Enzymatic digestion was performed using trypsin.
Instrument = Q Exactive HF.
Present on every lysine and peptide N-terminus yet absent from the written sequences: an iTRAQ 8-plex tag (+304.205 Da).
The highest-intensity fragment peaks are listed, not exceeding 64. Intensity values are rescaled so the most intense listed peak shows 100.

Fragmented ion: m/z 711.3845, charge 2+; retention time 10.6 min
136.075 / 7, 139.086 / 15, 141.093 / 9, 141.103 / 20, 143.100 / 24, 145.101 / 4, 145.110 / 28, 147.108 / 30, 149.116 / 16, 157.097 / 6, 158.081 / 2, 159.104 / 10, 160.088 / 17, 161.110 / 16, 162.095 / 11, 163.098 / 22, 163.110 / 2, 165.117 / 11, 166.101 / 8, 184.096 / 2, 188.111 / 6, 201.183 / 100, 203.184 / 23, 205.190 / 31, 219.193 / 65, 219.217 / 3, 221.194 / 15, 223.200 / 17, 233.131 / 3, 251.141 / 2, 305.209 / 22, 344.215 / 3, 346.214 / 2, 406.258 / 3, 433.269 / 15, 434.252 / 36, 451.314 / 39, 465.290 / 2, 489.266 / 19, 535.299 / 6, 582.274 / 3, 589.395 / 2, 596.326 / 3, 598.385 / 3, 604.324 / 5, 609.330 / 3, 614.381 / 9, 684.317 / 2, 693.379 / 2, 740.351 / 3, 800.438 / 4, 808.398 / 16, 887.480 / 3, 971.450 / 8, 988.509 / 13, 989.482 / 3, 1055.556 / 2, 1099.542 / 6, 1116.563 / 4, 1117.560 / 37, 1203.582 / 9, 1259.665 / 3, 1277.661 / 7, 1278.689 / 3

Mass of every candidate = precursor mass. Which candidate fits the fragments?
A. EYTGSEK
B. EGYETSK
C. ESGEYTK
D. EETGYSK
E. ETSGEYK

E = ETSGEYK.

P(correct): 90%
Marked peaks:
136.08	immonium Y
305.21	intact tag
406.26	a1
434.25	b1
451.31	y1
535.30	b2
604.32	b3-H2O
614.38	y2
800.44	y4
808.40	b5
887.48	y5
971.45	b6
988.51	y6